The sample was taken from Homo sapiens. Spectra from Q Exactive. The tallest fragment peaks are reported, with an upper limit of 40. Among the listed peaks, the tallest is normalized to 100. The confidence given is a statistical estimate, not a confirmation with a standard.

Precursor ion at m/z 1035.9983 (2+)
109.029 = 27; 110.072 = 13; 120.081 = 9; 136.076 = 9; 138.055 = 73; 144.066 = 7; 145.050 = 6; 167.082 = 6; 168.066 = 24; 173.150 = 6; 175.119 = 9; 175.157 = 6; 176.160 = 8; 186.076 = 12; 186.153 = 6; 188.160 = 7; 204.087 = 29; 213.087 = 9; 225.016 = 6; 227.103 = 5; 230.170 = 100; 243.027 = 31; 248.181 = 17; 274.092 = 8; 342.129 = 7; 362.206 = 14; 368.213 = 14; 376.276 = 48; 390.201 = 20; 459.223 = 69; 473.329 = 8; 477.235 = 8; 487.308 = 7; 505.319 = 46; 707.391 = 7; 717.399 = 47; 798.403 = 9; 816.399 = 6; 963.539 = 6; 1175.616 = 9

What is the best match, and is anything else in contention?
(tmt)-C(cam)S(ph)PLEPDFVPDEK(tmt) - high, 99%

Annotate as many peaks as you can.
m/z 120.081: immonium F
m/z 230.170: tag ion
m/z 342.129: internal-EPD
m/z 362.206: a1
m/z 376.276: y1
m/z 390.201: b1
m/z 459.223: b2-H3PO4
m/z 487.308: y2-H2O
m/z 505.319: y2
m/z 717.399: y4
m/z 798.403: b5-H3PO4
m/z 963.539: y6
m/z 1175.616: y8

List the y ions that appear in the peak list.
y1, y2, y4, y6 and y8.